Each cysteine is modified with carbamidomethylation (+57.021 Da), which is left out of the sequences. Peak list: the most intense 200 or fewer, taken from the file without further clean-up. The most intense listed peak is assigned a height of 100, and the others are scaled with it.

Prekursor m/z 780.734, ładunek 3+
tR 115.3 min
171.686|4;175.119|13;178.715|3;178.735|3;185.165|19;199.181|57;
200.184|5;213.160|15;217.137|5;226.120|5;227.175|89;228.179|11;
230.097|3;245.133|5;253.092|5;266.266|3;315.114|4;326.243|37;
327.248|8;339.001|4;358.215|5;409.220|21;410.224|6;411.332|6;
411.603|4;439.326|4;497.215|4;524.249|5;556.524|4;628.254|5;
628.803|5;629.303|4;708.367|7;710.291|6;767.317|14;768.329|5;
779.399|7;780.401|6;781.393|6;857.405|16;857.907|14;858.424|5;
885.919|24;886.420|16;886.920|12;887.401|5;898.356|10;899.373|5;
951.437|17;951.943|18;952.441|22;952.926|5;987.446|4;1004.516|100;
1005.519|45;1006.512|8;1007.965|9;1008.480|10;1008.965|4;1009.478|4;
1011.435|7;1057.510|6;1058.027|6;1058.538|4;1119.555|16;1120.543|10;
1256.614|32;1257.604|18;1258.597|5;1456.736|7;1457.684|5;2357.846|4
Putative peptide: LLVIMGPCSIHDPQAALDYAR
How sure: 0.99
Calculated monoisotopic mass: 2339.1766 Da; Protein: Phospho-2-dehydro-3-deoxyheptonate aldolase (aroG, Q1LMR4); Location: 75-95; Protein's organism: Cupriavidus metallidurans
Identified fragments: 175.12 y1; 409.22 y3; 524.25 y4; 708.37 y6; 1004.52 y9; 1119.56 y10; 1256.61 y11; 628.80 y11^2+; 1456.74 y13; 857.41 y15^2+; 885.92 y16^2+; 951.44 y17^2+; 1007.97 y18^2+; 1057.51 y19^2+; 227.18 b2; 326.24 b3; 439.33 b4; 199.18 a2; 411.33 a4; 185.17 int(LV-CO); 213.16 int(LV); 217.14 int(IM-CO); 226.12 int(PQ); 245.13 int(IM); 253.09 int(HD); 315.11 int(GPC); 710.29 int(PCSIHD); 200.18 a2 isotope; 228.18 b2 isotope; 327.25 b3 isotope; 410.22 y3 isotope; 629.30 y11^2+ isotope; 857.91 y15^2+ isotope; 886.42 y16^2+ isotope; 886.92 y16^2+ 2nd isotope; 951.94 y17^2+ isotope; 952.44 y17^2+ 2nd isotope; 1005.52 y9 isotope

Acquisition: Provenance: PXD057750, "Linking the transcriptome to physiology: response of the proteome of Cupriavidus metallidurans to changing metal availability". Sample from Cupriavidus metallidurans CH34. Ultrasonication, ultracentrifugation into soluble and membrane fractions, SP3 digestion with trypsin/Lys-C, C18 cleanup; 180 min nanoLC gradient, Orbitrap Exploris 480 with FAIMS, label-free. Proteins were digested with trypsin. Instrument: Orbitrap Exploris 480; fragmentation: HCD.